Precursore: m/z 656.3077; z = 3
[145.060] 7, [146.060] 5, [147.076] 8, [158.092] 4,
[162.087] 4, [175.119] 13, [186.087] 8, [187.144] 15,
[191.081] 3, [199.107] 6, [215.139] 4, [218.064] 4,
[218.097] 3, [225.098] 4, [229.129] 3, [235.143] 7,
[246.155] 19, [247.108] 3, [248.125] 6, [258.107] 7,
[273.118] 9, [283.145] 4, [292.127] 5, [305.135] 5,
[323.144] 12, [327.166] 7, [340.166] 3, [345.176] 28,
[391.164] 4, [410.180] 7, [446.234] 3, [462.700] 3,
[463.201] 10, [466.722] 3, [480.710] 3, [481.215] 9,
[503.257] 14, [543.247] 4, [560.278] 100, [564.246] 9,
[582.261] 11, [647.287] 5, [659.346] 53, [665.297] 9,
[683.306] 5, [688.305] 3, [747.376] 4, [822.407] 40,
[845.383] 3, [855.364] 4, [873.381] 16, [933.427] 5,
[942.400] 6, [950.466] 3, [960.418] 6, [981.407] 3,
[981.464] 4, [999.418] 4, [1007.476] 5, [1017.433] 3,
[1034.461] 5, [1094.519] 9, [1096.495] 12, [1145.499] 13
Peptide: TFPTM[+15.9949]KM[+15.9949]FEYVRNDR
Assignment confidence: probable, 90%
Elemental formula: C86H131N23O26S2; Intensity explained: 42%; Bond coverage: 5 of 14; Measured neutral mass: 1965.901 Da
What each peak is: 175.119 (y1), 560.278 (y4), 659.346 (y5), 822.407 (y6), 933.427 (y14^2+), 1145.499 (b9), 158.092 (y1-NH3), 273.118 (y2-NH3), 543.247 (y4-NH3), 999.418 (b8-NH3), 564.246 (b9-H2O^2+)

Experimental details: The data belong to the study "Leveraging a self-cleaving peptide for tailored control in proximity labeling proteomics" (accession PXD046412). Sample from Homo sapiens. The study tests a T2A self-cleaving peptide and a non-cleavable mutant as matched controls for TurboID proximity labeling, so that the protein of interest is present in both experimental and control setups. It is applied to find interactors of the glucocorticoid receptor and the SARS-CoV-2 nucleocapsid and NSP7 proteins in doxycycline-inducible human cells. Sample details: material: cells; extract: streptavidin pull-down of biotinylated proteins. Digestion of the proteins employed trypsin. The measurements were made on Q Exactive HF. Fragments with a clear isotope pattern were recalculated as singly charged ions.